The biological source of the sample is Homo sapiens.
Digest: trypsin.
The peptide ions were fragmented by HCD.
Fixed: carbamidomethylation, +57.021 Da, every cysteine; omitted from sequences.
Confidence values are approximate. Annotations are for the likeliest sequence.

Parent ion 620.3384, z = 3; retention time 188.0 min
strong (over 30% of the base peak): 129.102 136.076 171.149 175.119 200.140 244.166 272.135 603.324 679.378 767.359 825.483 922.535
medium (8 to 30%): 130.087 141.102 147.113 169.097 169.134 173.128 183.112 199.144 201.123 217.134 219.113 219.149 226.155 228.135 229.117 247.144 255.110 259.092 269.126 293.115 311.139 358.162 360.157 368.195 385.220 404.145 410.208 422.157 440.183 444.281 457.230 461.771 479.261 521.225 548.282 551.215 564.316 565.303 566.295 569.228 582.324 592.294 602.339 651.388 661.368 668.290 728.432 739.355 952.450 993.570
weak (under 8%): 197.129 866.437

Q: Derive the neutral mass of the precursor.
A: Applying (m/z − 1.00728) × 3 yields 1857.993 Da.

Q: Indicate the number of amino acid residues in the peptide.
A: Residues: 17.

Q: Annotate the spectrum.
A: 129.102 y1-H2O | 130.087 y1-NH3 | 136.076 immonium Y | 147.113 y1 | 171.149 a2 | 199.144 b2 | 226.155 y2-H2O | 244.166 y2 | 269.126 PGN internal | 358.162 VEE internal | 404.145 EEY-H2O internal | 410.208 YFV internal | 422.157 EEY internal | 440.183 EYF internal | 444.281 y4 | 457.230 b4 | 461.771 y9²⁺ | 479.261 PPGNI internal | 521.225 VEEY internal | 566.295 PPGNIS internal | 569.228 EEYF internal | 582.324 PGNISL internal | 728.432 y7 | 767.359 b6 | 825.483 y8 | 866.437 b7 | 922.535 y9 | 993.570 y10

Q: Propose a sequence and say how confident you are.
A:
* VVEEYFVAPPGNISLPK	confident

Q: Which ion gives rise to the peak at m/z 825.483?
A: At m/z 825.483: y8, corresponding to the last 8 residues (PGNISLPK), charge 1+.

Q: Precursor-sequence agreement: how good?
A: The computed m/z is 620.3365; the error is therefore +3.1 ppm.

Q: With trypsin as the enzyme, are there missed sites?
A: Missed cleavages: none.

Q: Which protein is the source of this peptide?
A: Glutamyl-tRNA(Gln) amidotransferase subunit C, mitochondrial (GATC, O43716), residues 110 to 126.